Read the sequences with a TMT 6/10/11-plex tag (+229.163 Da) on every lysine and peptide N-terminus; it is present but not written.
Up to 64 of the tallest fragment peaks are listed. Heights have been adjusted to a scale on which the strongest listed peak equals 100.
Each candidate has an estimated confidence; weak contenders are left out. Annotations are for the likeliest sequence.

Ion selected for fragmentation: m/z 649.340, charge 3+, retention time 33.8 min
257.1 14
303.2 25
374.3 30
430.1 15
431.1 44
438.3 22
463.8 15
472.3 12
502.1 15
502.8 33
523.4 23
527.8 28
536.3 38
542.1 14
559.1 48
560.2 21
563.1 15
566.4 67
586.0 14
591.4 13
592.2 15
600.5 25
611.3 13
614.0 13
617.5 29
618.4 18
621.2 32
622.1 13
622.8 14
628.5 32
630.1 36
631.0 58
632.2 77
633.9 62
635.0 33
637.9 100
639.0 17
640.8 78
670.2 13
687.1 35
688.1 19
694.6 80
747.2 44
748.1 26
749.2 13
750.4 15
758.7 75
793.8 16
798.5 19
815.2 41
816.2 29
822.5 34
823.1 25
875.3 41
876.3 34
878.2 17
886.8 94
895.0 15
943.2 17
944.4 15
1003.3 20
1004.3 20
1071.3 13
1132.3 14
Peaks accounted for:
886.8  b13++
694.6  b10++
758.7  b11++
566.4  b8++
559.1  y4+
431.1  y3+
747.2  b5+
815.2  y6+
875.3  b6+
536.3  y8++
630.1  b9++
687.1  y5+
822.5  b12++
621.2  b9-H2O++
748.1  b5+ M+1
560.2  y4+ M+1
1003.3  b7+
688.1  y5+ M+1
943.2  y7+
502.1  b7++
563.1  b3+
542.1  y4-NH3+
1071.3  y8+
472.3  y7++
Sequence: M(+15.99)VSALQQQQQQQQR
Match confidence: 99%
Modified residues: oxidation on M1; Intensity explained: 45%; Cleavages seen: 10 of 13; Source protein: Trinucleotide repeat-containing gene 6B protein (TNRC6B, Q9UPQ9); Observed mass: 1944.998 Da

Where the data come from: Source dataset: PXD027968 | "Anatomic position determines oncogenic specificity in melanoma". The biological source of the sample is Homo sapiens. The sample: strain: WM3918; material: melanoma cells; genotype: CRKL overexpression; extract: anti-V5 immunoprecipitation; multiplexed groups: V5-tagged CRKL bait (6 replicates) and untagged CRKL control (5 replicates). Proteins were digested with trypsin. MS2 spectra: CID, acquired on Orbitrap Fusion Lumos. Low-resolution MS/MS; allow 0.5 m/z on fragment masses.